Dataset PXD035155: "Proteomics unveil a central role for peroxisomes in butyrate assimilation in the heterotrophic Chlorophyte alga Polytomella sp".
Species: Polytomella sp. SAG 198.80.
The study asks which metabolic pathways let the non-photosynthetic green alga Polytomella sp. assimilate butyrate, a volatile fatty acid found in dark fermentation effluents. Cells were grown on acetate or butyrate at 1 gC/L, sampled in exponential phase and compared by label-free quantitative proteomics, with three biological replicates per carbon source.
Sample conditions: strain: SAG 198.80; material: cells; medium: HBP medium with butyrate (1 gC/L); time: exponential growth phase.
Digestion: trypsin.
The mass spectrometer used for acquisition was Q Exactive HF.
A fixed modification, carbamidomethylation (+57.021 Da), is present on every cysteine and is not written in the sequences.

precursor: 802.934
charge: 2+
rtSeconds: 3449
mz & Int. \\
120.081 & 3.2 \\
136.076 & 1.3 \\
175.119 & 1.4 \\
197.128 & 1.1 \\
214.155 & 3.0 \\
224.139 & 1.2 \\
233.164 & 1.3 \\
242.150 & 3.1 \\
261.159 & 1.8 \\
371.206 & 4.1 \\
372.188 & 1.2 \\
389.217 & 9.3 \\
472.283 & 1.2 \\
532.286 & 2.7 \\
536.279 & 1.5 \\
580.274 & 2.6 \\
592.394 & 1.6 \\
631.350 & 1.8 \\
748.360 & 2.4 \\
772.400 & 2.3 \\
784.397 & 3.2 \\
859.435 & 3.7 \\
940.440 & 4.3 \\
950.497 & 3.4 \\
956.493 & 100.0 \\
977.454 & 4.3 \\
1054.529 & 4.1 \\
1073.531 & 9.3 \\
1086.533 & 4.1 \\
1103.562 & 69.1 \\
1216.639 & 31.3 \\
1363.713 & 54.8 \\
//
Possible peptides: {"QLFIFPSWNSPIR": "99%"}
Formula: C78H113N19O18
Intensity explained: 87%
Backbone bonds with an ion: 8 of 12
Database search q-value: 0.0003
Observed mass: 1603.853 Da
Annotated peaks:
immonium F	120.081
y1	175.119
a2	214.155
b2-H2O	224.139
internal LF-CO	233.164
b2	242.150
internal LF	261.159
b3-H2O	371.206
b3-NH3	372.188
b3	389.217
y4	472.283
y6	772.400
y7	859.435
y8	956.493
y9-NH3	1086.533
y9	1103.562
y10	1216.639
y11	1363.713